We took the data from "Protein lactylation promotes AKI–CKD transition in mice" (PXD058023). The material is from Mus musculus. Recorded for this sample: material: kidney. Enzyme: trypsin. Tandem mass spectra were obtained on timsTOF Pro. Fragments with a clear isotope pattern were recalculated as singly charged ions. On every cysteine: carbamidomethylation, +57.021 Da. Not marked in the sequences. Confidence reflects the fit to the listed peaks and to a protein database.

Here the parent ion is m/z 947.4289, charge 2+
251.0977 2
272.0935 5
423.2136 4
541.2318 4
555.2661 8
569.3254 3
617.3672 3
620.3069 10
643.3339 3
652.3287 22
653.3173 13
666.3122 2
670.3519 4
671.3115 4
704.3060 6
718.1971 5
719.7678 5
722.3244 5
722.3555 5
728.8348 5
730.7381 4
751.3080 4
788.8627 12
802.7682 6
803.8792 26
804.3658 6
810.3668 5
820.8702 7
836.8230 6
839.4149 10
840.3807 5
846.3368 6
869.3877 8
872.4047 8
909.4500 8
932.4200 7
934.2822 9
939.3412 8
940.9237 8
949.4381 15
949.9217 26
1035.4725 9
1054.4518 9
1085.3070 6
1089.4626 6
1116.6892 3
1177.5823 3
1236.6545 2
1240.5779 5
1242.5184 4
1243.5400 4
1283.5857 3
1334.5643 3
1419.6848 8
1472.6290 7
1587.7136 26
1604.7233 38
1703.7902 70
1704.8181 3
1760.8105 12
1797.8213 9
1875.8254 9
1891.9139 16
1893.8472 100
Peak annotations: y7 869.3877 | y9 +GQ 1054.4518 | y11 +GM 1242.5184 | y12(2+) +V 671.3115 | y13 +M 1472.6290 | b6 652.3287 | b8 +GM 840.3807 | b11(2+) +GQK[+86.0368] 620.3069 | b14 +DSY 1604.7233 | b15 +V 1703.7902 | b16 +G 1760.8105 | b14-17 1587.7136 | b16-17(2+) 872.4047 | prec 1893.8472
ID: HQGVMVGMGQK[+86.0368]DSYVGD
P(correct): 0.90
Modifications: hydroxyisobutyrylation on K11 | Theoretical neutral mass: 1892.8397 Da | Precursor error: +1.9 ppm | Share of listed intensity explained: 48% | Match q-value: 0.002 | Order not shown by the fragments: H1-V4, G7-M8, G9-Q10, D12-Y14